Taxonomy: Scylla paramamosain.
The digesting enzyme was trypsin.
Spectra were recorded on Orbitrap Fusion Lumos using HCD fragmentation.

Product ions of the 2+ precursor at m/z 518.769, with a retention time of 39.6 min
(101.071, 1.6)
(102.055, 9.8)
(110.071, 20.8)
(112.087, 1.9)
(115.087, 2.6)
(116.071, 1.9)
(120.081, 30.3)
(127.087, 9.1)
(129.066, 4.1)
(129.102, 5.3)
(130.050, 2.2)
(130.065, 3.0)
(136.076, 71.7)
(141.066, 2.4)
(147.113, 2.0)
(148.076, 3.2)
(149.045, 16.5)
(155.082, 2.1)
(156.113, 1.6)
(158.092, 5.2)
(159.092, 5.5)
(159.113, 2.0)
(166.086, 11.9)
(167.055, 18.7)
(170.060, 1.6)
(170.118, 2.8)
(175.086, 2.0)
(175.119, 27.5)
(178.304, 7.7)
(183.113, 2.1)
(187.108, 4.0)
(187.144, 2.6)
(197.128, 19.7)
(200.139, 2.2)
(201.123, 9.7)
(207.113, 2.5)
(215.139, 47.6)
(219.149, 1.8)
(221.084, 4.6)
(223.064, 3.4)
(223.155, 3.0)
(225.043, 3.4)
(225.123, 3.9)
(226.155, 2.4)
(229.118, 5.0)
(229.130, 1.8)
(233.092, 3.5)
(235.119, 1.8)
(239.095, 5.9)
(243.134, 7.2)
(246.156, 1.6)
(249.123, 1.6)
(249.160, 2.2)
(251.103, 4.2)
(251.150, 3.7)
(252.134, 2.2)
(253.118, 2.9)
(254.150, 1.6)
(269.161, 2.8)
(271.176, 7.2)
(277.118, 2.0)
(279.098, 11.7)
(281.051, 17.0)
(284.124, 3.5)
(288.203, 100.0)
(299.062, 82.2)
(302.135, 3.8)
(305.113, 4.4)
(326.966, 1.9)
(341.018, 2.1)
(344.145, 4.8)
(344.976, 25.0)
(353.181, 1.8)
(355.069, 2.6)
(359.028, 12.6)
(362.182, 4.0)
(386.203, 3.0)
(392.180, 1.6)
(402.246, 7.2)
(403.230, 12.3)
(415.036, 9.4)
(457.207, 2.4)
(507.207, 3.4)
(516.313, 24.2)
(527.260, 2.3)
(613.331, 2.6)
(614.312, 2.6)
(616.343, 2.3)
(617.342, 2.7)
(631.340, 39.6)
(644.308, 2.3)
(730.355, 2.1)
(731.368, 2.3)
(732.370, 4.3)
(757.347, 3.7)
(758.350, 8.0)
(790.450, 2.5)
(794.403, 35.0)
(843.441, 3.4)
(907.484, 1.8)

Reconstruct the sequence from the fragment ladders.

The precursor ion (m/z 518.769, charge 2+) has a neutral mass of 1035.523 Da.

y series, C-terminal end first, starting from the mass of water plus a proton (19.018):
y1 175.119: +156.101 = R
y2 288.203: +113.084 = L/I
y3 403.230: +115.027 = D
y4 516.313: +113.083 = L/I
y5 631.340: +115.027 = D
y6 794.403: +163.063 = Y
y7 907.484: +113.081 = L/I
MH+ - last y ion: 129.05 = E

Matched to ELYDLDLR, 1035.524 Da calc. Caveat: nothing in these steps tells L from I.

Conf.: secure, 99%
Assignments:
a1	102.055
imm. R-NH3	112.087
imm. Y	136.076
y1-NH3	158.092
y1	175.119
int. DL-CO	201.123
a2	215.139
b2-H2O	225.123
int. DL	229.118
b2	243.134
int. YD-CO	251.103
y2-NH3	271.176
int. YD	279.098
y2	288.203
int. DLD	344.145
y3-NH3	386.203
int. LYD	392.180
y3	403.230
int. YDLD	507.207
y4	516.313
y5-H2O	613.331
y5-NH3	614.312
y5	631.340
y6	794.403
y7	907.484